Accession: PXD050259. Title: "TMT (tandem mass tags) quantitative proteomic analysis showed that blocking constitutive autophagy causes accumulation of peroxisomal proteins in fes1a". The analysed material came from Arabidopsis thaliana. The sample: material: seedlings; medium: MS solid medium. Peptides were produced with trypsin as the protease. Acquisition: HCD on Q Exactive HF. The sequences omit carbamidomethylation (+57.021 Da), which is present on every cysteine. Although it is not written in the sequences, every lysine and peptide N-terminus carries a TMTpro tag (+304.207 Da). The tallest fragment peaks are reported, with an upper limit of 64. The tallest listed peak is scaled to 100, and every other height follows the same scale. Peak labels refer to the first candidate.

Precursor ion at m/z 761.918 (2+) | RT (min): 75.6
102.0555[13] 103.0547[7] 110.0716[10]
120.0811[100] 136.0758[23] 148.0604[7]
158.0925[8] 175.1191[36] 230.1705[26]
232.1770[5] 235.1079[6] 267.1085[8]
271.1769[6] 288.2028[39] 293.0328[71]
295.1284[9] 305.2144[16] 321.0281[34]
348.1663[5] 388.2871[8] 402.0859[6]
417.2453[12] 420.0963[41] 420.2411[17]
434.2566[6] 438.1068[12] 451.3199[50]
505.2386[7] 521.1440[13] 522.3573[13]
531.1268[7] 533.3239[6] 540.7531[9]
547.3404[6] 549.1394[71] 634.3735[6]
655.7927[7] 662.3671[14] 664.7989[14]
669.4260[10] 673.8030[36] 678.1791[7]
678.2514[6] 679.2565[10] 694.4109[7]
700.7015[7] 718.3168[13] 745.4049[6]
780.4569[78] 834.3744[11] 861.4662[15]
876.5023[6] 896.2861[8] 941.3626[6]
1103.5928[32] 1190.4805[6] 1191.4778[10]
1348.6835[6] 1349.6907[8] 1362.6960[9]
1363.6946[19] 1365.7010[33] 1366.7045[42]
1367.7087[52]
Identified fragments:
175.12 → y(1) +R
288.20 → y(2) +L
417.25 → y(3) +E
861.47 → y(7)
1103.59 → y(9) +LE
420.24 → b(1) +D
533.32 → b(2) +L
662.37 → b(3) +E
876.50 → b(5) +TI
158.09 → y(1)-NH3
271.18 → y(2)-NH3
745.40 → b(4)-H2O
634.37 → a(3)
102.06 → E immonium
305.21 → cleaved tag
Proposed sequence: DLETITEELR (prob. 99%)
Modifications: only the fixed ones
Calculated mass: 1521.8211 Da
Protein: Obg-like ATPase 1 (YchF1, Q9SA73)
Position in protein: 146-155